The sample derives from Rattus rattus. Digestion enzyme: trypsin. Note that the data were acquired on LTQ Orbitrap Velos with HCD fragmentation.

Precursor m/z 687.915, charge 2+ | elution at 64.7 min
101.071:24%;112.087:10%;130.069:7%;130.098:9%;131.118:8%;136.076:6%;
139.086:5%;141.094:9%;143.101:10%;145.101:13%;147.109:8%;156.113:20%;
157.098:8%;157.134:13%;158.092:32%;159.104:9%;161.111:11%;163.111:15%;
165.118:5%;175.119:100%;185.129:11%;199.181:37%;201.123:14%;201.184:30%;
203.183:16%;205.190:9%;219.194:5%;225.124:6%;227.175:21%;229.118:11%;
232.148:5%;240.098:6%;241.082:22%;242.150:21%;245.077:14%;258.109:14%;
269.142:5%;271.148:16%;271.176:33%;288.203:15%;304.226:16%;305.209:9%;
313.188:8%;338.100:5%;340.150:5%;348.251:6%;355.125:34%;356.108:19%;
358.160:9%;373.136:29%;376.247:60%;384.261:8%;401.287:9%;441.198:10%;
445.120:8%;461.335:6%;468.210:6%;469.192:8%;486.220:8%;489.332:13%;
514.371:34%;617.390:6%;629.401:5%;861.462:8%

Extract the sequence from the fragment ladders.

Precursor (2+) at m/z 687.915: neutral mass 1373.815 Da.

Here is the y series, read from the C-terminus and starting from water plus a proton (19.018):
y1 175.119: +156.101 = R
y2 288.203: +113.084 = L/I
y3 401.287: +113.084 = L/I
y4 514.371: +113.084 = L/I
y5 629.401: +115.030 = D
Last y ion to MH+: 745.42 = a gap of unknown composition

Stepping through the b ions from the N-terminus, beginning from a proton (1.007):
b1 376.247: +375.240 = A with the terminal +304.21
b2 489.332: +113.085 = L/I
b3 617.390: +128.058 = Q
b5 861.462: +244.072 = possibly D + E, or M(+15.99) + P

The complement of y 629.401 lies 129.04 from b 617.390: E

The peptide assignment is (+304.21)-ALQEDILLR, for which the calculated mass is 1373.819 Da. The steps do not tell L from I, so the letters chosen there are not shown by the ladders.

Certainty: 99%
Peak annotations: imm(Q) at 101.07; imm(R-NH3) at 112.09; y(1)-NH3 at 158.09; y(1) at 175.12; y(2)-NH3 at 271.18; y(2) at 288.20; cleaved tag at 305.21; internal-EDI-H2O at 340.15; a(1) at 348.25; internal-QED-H2O at 355.13; internal-EDI at 358.16; internal-QED at 373.14; b(1) at 376.25; y(3)-NH3 at 384.26; y(3) at 401.29; a(2) at 461.34; internal-LQED at 486.22; b(2) at 489.33; y(4) at 514.37; b(3) at 617.39; y(5) at 629.40; b(5) at 861.46